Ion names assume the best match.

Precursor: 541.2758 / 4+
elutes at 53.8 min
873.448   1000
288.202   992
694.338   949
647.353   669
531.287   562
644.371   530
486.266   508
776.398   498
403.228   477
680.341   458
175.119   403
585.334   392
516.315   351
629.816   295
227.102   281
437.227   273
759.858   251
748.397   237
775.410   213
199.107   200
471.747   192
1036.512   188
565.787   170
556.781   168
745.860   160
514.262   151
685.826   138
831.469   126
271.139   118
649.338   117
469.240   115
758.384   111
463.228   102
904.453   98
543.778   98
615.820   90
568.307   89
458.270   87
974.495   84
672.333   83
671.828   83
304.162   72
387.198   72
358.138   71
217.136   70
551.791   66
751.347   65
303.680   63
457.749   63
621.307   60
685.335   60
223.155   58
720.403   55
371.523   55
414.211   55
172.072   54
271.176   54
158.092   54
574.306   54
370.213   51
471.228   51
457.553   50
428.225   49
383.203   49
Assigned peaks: 158.092 [y1-NH3], 175.119 [y1], 271.176 [y2-NH3], 288.202 [y2], 403.228 [y3], 458.270 [a4], 463.228 [b11+++], 469.240 [b4-NH3], 471.747 [b7++], 486.266 [b4], 514.262 [y4-NH3], 531.287 [y4], 556.781 [b9-H2O++], 565.787 [b9++], 621.307 [b10-NH3++], 629.816 [b10++], 644.371 [y5], 685.335 [b11-H2O++], 685.826 [b11-NH3++], 694.338 [b11++], 751.347 [b12-NH3++], 758.384 [y6-NH3], 759.858 [b12++], 775.410 [y6], 904.453 [y7]
Interpretation: RLTDRYHSTQEMLQDLR - 0.99
PTMs: none
Chemical formula: C90H148N30O30S
Calculated mass: 2161.0698 Da
Error: +2.0 ppm
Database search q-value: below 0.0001
From protein: Serine/threonine-protein kinase StkP (pknB, A0AAX1K050)
Taxon: Streptococcus mutans
Likely also present: SKGNVVYPEMLVER, 3+, precursor 540.95. Ions: 304.162 [y2], 387.198 [b4], 516.315 [y4], 585.334 [b6], 647.353 [y5], 748.397 [b7], 776.398 [y6], 873.448 [y7], 974.495 [b9], 1036.512 [y8]

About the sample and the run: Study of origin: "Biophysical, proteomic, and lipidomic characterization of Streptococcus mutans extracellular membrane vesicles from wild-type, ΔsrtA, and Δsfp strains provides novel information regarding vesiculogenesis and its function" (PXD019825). Taxonomy: Streptococcus mutans serotype C. Conditions of this sample: material: cytoplasmic membrane; medium: Terleckyj defined medium; genotype: wild type. Proteins were subjected to digestion with trypsin. Instrument for these spectra: Q Exactive HF.